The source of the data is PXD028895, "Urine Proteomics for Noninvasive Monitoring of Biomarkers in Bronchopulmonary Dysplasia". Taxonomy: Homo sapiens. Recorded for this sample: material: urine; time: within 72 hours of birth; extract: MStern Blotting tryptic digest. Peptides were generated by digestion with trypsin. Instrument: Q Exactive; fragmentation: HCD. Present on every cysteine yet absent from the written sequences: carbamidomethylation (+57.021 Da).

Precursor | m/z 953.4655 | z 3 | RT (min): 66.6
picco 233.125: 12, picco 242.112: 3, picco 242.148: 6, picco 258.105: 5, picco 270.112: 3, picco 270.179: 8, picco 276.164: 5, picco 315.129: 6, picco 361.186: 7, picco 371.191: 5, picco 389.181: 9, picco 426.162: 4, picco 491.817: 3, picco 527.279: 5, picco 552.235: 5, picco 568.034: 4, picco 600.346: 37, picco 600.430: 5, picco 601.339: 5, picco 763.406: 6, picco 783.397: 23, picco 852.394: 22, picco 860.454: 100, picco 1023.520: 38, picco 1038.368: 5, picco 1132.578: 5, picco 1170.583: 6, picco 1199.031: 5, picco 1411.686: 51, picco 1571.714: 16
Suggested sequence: (+43.01)-LLQEGQALEYVCPSGFYPYPVQTR
Reliability: very low, 35%
Close rivals: another sequence or form - medium, 65%
Explained peaks: 276.164 y2, 600.346 y5, 763.406 y6, 860.454 y7, 1023.520 y8, 1170.583 y9, 1411.686 y12, 1571.714 y13, 270.179 b2, 527.279 b4, 783.397 b7, 242.112 internal PSG, 242.148 internal LQ, 258.105 internal QE, 315.129 internal QEG, 371.191 internal LQE, 389.181 internal PSGF